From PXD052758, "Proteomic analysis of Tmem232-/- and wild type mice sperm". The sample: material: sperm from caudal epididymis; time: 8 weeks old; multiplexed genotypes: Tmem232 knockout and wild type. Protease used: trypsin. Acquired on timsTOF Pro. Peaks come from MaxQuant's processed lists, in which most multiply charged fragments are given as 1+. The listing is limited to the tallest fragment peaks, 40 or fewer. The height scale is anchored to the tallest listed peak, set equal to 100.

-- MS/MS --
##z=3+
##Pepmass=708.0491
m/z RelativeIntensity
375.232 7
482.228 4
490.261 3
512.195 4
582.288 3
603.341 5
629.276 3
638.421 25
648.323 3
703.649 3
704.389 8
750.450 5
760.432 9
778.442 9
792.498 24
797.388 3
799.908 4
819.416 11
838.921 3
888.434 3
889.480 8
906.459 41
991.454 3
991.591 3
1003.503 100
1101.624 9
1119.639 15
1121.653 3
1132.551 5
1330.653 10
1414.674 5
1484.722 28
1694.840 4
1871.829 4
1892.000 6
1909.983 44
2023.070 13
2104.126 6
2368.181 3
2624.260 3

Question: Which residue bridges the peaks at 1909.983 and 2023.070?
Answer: A difference of 113.087 is observed; it matches leucine or isoleucine (L/I), residue mass 113.084.

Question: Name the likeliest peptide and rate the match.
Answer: VISKPLPGPTEPSDTLDSIR - very high, 99%

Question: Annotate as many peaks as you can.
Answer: 375.232 [y3] | 490.261 [y4] | 603.341 [y5] | 629.276 [PSDTLD internal] | 638.421 [b6] | 704.389 [y6] | 792.498 [b8] | 819.416 [y7] | 838.921 [y16-H2O²⁺] | 888.434 [y8-H2O] | 906.459 [y8] | 1003.503 [y9] | 1101.624 [b11-H2O] | 1119.639 [b11] | 1132.551 [y10] | 1330.653 [y12] | 1484.722 [y14] | 1694.840 [y16] | 1892.000 [y18-H2O] | 1909.983 [y18] | 2023.070 [y19]

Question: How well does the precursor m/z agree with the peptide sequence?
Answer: m/z (calc) = 708.0512; error = -3.0 ppm.

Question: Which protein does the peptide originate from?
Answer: Smoothelin (Smtn, Q921U8), residues 261 to 280.

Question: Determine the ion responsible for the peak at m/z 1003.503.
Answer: That peak, m/z 1003.503, is y9: the last 9 residues (PSDTLDSIR), charge 1+.

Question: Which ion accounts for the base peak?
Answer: Peak at m/z 1003.503, assigned y9: the last 9 residues (PSDTLDSIR), charge 1+.